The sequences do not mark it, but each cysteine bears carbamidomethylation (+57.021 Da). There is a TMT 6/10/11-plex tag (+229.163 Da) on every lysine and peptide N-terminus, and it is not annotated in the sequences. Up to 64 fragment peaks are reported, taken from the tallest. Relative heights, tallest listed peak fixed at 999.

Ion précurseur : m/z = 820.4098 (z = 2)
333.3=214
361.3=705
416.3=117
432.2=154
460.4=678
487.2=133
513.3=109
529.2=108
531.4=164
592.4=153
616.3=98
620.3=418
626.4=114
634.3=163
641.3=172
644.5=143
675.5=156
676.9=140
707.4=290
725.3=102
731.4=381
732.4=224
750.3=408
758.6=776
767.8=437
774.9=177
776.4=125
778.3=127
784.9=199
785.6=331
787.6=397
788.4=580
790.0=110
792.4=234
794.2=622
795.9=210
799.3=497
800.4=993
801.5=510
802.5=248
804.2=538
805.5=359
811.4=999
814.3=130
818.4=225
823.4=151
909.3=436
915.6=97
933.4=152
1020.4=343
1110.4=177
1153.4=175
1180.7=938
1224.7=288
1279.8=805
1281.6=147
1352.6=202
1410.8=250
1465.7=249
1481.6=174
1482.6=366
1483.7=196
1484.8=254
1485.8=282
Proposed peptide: MVCSDSPFAGALR
P(correct): 0.50
Next best: MVCSDSPFAGAIR, probability 0.50
I/L variants: identical fragment masses.
Identified fragments (best match): y4+ 416.3, y5+ 487.2, y6+ 634.3, y7+ 731.4, y8+ 818.4, y9+ 933.4, y10+ 1020.4, y11+ 1180.7, y12+ 1279.8, b1+ 361.3, b2+ 460.4, b3+ 620.3, b4+ 707.4, b6+ 909.3, b8+ 1153.4, b9+ 1224.7, b10+ 1281.6, b11+ 1352.6, b12+ 1465.7, y9-H2O+ 915.6, a1+ 333.3, a2+ 432.2, a3+ 592.4, parent-H2O++ 811.4, y7+ M+1 732.4

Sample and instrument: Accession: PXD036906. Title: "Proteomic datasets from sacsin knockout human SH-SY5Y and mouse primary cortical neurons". The sample was sourced from Mus musculus. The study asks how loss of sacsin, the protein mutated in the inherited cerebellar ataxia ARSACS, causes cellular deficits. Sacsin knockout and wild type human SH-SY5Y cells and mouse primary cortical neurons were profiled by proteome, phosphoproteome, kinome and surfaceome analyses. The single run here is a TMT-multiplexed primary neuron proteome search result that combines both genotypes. Proteins were proteolysed with trypsin. Peptides were fragmented with CID. The fragment scans are low resolution (about ±0.5 m/z).